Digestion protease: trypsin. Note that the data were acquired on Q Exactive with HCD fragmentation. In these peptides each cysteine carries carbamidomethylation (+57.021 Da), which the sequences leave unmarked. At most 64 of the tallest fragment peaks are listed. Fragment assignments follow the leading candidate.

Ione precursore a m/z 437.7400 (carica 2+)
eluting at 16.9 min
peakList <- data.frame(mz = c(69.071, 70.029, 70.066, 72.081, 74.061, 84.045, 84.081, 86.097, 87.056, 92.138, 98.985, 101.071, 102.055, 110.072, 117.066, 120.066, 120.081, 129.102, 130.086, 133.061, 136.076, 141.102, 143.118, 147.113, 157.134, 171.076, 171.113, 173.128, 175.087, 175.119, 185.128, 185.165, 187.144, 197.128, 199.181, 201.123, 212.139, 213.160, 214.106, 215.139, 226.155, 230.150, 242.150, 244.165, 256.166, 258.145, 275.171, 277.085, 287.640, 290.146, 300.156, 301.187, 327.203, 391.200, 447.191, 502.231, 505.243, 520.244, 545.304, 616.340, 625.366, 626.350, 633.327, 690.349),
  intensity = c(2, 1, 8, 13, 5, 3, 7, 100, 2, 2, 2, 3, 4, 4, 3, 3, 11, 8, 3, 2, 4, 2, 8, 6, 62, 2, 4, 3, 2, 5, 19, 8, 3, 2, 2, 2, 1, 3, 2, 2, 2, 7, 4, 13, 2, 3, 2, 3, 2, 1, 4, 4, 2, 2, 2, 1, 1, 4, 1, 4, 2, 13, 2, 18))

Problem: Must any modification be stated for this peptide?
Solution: Yes (oxidation on M6).

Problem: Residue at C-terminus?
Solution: K (lysine).

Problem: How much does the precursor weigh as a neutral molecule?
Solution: Take the m/z, subtract 1.00728, multiply what remains by 2, and you get 873.465 Da.

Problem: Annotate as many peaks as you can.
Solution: 70.066 is imm P, 84.045 is imm E-H2O, 84.081 is imm K-NH3, 86.097 is imm L/I, 102.055 is imm E, 129.102 is y(1)-H2O, 130.086 is y(1)-NH3, 143.118 is LG-CO internal, 147.113 is y(1), 157.134 is a(2), 171.113 is LG internal, 185.128 is b(2), 226.155 is y(2)-H2O, 242.150 is b(3), 244.165 is y(2), 277.085 is EM(+15.99) internal, 300.156 is GIE internal, 327.203 is y(3)-CH4SO, 391.200 is y(3), 447.191 is GIEM(+15.99) internal, 502.231 is y(4)-H2O, 520.244 is y(4), 626.350 is y(6)-CH4SO, 633.327 is y(5), 690.349 is y(6)

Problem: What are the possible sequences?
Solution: ALGIEM(+15.99)PK (99%)

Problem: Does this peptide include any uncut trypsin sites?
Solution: The peptide contains none.